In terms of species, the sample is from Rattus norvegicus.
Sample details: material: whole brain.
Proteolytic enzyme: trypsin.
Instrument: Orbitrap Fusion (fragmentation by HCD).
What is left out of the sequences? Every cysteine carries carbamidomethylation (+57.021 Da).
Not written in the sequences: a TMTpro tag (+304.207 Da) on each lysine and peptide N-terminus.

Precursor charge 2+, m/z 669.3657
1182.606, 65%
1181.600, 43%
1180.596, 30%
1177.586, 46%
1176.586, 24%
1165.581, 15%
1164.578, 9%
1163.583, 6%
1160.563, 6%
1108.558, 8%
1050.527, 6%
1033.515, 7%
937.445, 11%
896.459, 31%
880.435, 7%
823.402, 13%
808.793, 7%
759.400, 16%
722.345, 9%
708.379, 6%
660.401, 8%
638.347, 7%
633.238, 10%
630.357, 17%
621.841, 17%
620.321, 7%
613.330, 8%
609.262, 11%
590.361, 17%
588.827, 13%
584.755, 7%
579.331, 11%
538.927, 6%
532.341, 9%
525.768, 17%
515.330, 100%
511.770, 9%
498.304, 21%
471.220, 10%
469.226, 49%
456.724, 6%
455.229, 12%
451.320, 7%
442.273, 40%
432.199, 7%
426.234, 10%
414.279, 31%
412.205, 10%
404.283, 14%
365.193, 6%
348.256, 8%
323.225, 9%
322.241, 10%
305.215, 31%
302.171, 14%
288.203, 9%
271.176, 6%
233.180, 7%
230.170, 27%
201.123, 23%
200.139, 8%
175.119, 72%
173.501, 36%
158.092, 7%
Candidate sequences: {"HHEDNLLR": "99%"}
Modified residues: only the fixed ones; Explained intensity: 45%; Bonds covered: 7 of 7; Taxon: Rattus norvegicus; Order not shown by the fragments: none
Peak assignments: y4 (515.330) | y1 (175.119) | b5²⁺ (469.226) | b1 (442.273) | cleaved tag (305.215) | y7 (896.459) | a1 (414.279) | y4-NH3 (498.304) | y5 (630.357) | b6²⁺ (525.768) | y6 (759.400) | b4 (823.402) | b2 (579.331) | b5 (937.445) | b4²⁺ (412.205) | y2 (288.203) | y5-NH3 (613.330) | y1-NH3 (158.092) | b3 (708.379) | b6 (1050.527) | y2-NH3 (271.176)